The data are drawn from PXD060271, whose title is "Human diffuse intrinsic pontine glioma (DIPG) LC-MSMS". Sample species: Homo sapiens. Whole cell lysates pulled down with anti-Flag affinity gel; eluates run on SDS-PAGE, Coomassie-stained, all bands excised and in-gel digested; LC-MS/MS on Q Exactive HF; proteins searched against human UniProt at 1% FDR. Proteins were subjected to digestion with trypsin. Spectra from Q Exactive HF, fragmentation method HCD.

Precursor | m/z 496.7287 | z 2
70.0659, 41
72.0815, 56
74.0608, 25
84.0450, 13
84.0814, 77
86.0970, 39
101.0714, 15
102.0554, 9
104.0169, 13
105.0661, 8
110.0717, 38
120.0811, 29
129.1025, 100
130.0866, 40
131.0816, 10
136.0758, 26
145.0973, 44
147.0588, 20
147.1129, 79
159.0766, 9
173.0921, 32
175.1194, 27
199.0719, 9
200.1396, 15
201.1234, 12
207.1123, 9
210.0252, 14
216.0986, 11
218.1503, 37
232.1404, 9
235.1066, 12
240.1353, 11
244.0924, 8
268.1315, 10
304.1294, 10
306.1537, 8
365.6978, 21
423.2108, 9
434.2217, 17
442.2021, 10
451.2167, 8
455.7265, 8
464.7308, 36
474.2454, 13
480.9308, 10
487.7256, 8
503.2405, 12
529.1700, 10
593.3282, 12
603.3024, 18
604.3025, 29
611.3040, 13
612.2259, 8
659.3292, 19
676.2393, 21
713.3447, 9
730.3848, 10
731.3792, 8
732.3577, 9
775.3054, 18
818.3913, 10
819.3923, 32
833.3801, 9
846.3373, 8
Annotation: 147.1129 (y(1) +K) | 218.1503 (y(2) +A) | 593.3282 (y(5) +EFV) | 730.3848 (y(6) +H) | 365.6978 (y(6)++) | 423.2108 (y(7)++ +D) | 529.1700 (b(4)) | 676.2393 (b(5) +F) | 775.3054 (b(6) +V) | 846.3373 (b(7) +A) | 129.1025 (y(1)-H2O) | 130.0866 (y(1)-NH3) | 200.1396 (y(2)-H2O) | 201.1234 (y(2)-NH3) | 199.0719 (b(2)-CH4SO) | 464.7308 (precursor-CH4SO++) | 487.7256 (precursor-H2O++) | 72.0815 (immonium V) | 84.0450 (immonium E-H2O) | 84.0814 (immonium K-NH3) | 102.0554 (immonium E) | 110.0717 (immonium H) | 120.0811 (immonium F)
Peptide call: M(ox)DHEFVAK
Certainty: 99%
Mods: oxidation on M1 | Chemical formula: C43H65N11O14S | Intensity explained: 50% | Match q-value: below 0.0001 | Source protein: Mediator of RNA polymerase II transcription subunit 18 (MED18, Q9BUE0) | Residues: 125-132 | Protein's organism: Homo sapiens | Neutral mass: 991.443 Da | Residues whose order the peaks leave open: none